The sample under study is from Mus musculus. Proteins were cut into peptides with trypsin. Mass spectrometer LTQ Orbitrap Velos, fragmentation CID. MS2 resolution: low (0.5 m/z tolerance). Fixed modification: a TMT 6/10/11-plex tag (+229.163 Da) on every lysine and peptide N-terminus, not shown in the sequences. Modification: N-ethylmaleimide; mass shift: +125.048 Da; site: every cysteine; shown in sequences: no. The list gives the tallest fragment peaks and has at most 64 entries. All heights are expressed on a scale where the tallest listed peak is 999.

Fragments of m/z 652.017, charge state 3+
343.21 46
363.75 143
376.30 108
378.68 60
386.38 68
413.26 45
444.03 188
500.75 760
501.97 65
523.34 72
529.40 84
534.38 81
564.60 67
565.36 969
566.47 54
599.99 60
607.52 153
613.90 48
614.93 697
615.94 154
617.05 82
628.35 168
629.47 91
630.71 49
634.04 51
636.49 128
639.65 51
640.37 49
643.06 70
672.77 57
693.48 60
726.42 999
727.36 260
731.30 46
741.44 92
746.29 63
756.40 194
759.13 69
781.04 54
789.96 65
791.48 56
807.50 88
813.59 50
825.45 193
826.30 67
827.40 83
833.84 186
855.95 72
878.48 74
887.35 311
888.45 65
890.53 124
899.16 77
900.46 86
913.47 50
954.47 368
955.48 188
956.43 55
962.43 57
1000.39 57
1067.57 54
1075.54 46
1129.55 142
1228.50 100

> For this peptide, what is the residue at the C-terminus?
Arginine, symbol R.

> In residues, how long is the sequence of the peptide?
A total of 15 residues.

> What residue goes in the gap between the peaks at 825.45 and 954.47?
Subtraction gives 129.02, which matches the residue mass of glutamate (E) (129.04).

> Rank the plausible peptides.
ADPDQMIEVPNNIIR [99%]

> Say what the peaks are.
y6 at 726.42, y6(2+) at 363.75, y7 at 825.45, y7(2+) at 413.26, y8 at 954.47, y9 at 1067.57, y9(2+) at 534.38, y10(2+) at 599.99, y14(2+) at 827.40, b4 at 628.35, b5 at 756.40, b6 at 887.35, b7 at 1000.39, b7(2+) at 500.75, b8 at 1129.55, b8(2+) at 565.36, b9 at 1228.50, b9(2+) at 614.93, b13(2+) at 833.84, b14(2+) at 890.53, y6 iso1 at 727.36, y7 iso1 at 826.30, b6 iso1 at 888.45, y8 iso1 at 955.48

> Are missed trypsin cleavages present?
Zero.

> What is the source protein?
Myeloid cell nuclear differentiation antigen-like protein (Mndal, D0QMC3), residues 392 to 406.

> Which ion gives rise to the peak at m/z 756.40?
What appears at m/z 756.40 is b5, namely the first 5 residues (ADPDQ), charge 1+.

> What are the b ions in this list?
b4, b5, b6, b7, b8, b9, b13 and b14.